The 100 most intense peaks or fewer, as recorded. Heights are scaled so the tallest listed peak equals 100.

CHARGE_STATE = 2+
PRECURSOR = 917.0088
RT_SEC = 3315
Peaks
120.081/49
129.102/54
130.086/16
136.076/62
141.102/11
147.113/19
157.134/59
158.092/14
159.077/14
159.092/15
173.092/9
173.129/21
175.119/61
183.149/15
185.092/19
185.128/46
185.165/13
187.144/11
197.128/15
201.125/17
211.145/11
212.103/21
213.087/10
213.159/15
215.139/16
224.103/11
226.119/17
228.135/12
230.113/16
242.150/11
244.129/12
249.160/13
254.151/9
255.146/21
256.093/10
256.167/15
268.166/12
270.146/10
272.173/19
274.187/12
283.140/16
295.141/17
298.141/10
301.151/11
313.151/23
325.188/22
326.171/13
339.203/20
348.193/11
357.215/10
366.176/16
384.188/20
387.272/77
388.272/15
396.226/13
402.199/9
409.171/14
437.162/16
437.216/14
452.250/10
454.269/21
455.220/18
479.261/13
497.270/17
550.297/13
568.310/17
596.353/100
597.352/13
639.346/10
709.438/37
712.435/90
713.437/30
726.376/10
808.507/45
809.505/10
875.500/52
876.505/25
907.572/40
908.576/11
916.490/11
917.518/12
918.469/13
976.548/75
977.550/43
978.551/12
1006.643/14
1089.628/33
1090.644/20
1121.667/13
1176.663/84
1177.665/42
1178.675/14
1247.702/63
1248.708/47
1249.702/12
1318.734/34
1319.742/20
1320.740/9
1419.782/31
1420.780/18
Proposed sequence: ALAGTTAASLTYPLDLVR
How sure: near certain
Modified residues: none; Chemical formula: C82H137N21O26; Monoisotopic mass: 1832.0044 Da; Intensity explained: 60%; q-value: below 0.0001; Measured neutral mass: 1832.003 Da; Residues whose order the peaks leave open: A1-L2, G4-T5, P13-D15
What each peak is:
  136.076 imm. Y
  157.134 a2
  158.092 y1-NH3
  159.077 internal GT
  173.092 internal TA
  173.129 internal SL-CO
  175.119 y1
  183.149 internal PL-CO
  185.128 b2
  185.165 internal LV-CO
  187.144 internal LT-CO
  197.128 internal LT-H2O
  201.125 internal SL
  211.145 internal PL
  212.103 internal AGT-H2O
  213.159 internal LV
  215.139 internal LT
  226.119 internal TAA-H2O
  230.113 internal AGT
  242.150 internal LAG
  244.129 internal TAA
  256.167 b3
  274.187 y2
  326.171 internal PLD
  387.272 y3
  388.272 y3 13C
  396.226 b5-H2O
  497.270 b6-H2O
  568.310 b7-H2O
  639.346 b8-H2O
  712.435 y6
  713.437 y6 13C
  726.376 b9-H2O
  875.500 y7
  876.505 y7 13C
  976.548 y8
  977.550 y8 13C
  978.551 y8 13C2
  1089.628 y9
  1176.663 y10
  1177.665 y10 13C
  1178.675 y10 13C2
  1247.702 y11
  1248.708 y11 13C
  1249.702 y11 13C2
  1318.734 y12
  1319.742 y12 13C
  1320.740 y12 13C2
  1419.782 y13
  1420.780 y13 13C

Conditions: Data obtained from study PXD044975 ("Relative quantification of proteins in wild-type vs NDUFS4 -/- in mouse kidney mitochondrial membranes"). The sample was taken from Mus musculus. The peptides come from proteins digested with trypsin. Fragmentation: HCD; instrument: Q Exactive HF.